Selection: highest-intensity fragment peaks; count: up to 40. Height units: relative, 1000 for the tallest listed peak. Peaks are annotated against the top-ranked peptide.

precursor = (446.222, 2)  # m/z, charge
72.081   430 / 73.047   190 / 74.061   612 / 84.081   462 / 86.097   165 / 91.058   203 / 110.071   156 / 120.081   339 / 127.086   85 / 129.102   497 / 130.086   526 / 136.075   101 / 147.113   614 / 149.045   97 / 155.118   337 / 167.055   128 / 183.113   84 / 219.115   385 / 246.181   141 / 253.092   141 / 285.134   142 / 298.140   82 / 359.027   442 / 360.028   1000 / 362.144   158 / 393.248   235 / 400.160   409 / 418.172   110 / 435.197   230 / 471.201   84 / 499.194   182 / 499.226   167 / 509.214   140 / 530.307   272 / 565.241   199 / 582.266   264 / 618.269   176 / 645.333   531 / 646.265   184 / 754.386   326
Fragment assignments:
72.081: immonium V
84.081: immonium K-NH3
110.071: immonium H
120.081: immonium F
129.102: y1-H2O
130.086: y1-NH3
147.113: y1
183.113: b2-CH4SO
219.115: a2
246.181: y2
298.140: b3-CH4SO
393.248: y3
400.160: internal-DHF
435.197: b4-CH4SO
471.201: a4
499.194: b4
499.226: internal-VDHF
530.307: y4
582.266: b5-CH4SO
618.269: a5
645.333: y5
646.265: b5
What it could be:
* M[+15.9949]VDHFVK | 99%
Modified residues: oxidation on M1
Elemental formula: C40H62N10O11S
Share of listed intensity explained: 59%
Measured neutral mass: 890.429 Da
Order not shown by the fragments: M1-V2

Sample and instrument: The sample material stems from Schistosoma mansoni. The digestion used trypsin. Measured on Q Exactive HF.